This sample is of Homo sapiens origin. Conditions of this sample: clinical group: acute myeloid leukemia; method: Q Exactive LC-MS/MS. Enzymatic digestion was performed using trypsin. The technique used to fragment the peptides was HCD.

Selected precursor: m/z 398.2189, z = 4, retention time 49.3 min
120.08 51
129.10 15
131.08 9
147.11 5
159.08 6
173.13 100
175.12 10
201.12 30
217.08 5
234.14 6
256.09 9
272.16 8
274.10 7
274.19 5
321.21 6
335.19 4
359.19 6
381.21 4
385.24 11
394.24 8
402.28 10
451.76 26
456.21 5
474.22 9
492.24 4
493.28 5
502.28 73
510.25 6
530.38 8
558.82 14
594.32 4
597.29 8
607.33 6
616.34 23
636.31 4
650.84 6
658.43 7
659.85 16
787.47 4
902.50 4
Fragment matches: 175.12 y1 +R | 274.19 y2 +V | 402.28 y3 +K | 530.38 y4 +K | 658.43 y5 +Q | 787.47 y6 +E | 394.24 y6^2+ | 902.50 y7 +D | 451.76 y7^2+ | 502.28 y8^2+ +T | 335.19 y8^3+ | 558.82 y9^2+ +I | 616.34 y10^2+ +D | 659.85 y11^2+ +S | 201.12 b2 +SL | 272.16 b3 +A | 359.19 b4 +S | 474.22 b5 +D | 321.21 y5-NH3^2+ | 385.24 y6-H2O^2+ | 493.28 y8-H2O^2+ | 607.33 y10-H2O^2+ | 650.84 y11-H2O^2+ | 456.21 b5-H2O | 173.13 a2 | 131.08 int AS-CO | 159.08 int AS | 256.09 int ASD-H2O | 274.10 int ASD
Proposed peptides: {"SLASDITDEQKKVR": "almost certain"}
Theoretical neutral mass: 1588.8420 Da
Precursor mass error: +2.8 ppm
Protein: Ribosyldihydronicotinamide dehydrogenase [quinone] (NQO2, P16083)
Location: 80-93